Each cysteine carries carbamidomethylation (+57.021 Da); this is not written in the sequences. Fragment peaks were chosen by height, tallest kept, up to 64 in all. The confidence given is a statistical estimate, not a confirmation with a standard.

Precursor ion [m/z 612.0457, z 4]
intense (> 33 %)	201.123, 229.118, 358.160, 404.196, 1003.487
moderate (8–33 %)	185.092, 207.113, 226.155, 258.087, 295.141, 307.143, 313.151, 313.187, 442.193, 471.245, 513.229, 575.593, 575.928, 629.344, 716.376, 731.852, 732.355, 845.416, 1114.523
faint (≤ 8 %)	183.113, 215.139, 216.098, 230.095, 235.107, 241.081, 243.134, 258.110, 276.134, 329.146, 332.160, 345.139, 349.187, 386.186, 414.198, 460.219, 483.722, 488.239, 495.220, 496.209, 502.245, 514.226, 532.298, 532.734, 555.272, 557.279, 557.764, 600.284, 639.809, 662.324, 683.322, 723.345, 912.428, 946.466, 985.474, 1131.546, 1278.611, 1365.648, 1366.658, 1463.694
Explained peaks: 185.092 -> PS internal, 201.123 -> a2, 207.113 -> SF-CO internal, 215.139 -> LE-CO internal, 216.098 -> SQ internal, 226.155 -> PK internal, 229.118 -> b2, 235.107 -> SF internal, 243.134 -> LE internal, 258.110 -> QE internal, 276.134 -> FQ internal, 295.141 -> PSQ-H2O internal, 307.143 -> y2, 313.151 -> PSQ internal, 313.187 -> SPK internal, 329.146 -> QEA internal, 332.160 -> PSF internal, 345.139 -> SQE internal, 358.160 -> b3, 386.186 -> y3-H2O, 404.196 -> y3, 442.193 -> PSQE internal, 460.219 -> PSFQ internal, 471.245 -> b4, 488.239 -> y13³⁺, 502.245 -> y9²⁺, 513.229 -> PSQEA internal, 557.764 -> y10-NH3²⁺, 629.344 -> y5, 639.809 -> y11²⁺, 683.322 -> y12²⁺, 716.376 -> y6, 723.345 -> y13-NH3²⁺, 731.852 -> y13²⁺, 732.355 -> y13²⁺ iso1, 845.416 -> y7, 912.428 -> b8, 946.466 -> y8, 985.474 -> y9-H2O, 1003.487 -> y9, 1114.523 -> y10-NH3, 1131.546 -> y10, 1278.611 -> y11, 1365.648 -> y12, 1366.658 -> y12 iso1
Rank 1: DLELPSQEAPSFQGTESPKPCK
Assignment confidence: 99%
Modifications: only the fixed ones
Molecular formula: C105H165N27O38S
Theoretical neutral mass: 2444.1530 Da
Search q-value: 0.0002
Protein match: Inactive rhomboid protein 2 (RHBDF2, Q6PJF5)
Residues: 161-182

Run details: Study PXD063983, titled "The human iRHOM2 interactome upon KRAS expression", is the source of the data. Origin (species): Homo sapiens. Conditions of this sample: material: cells (anti-HA immunoprecipitate); genotype: HA-iRhom2 wild type; treatment: KRAS G12V expression; medium: DMEM high glucose with 10% FBS; extract: anti-HA pull-down, on-bead tryptic digest. Digestion protease: trypsin. Instrument: Q Exactive (fragmentation by HCD).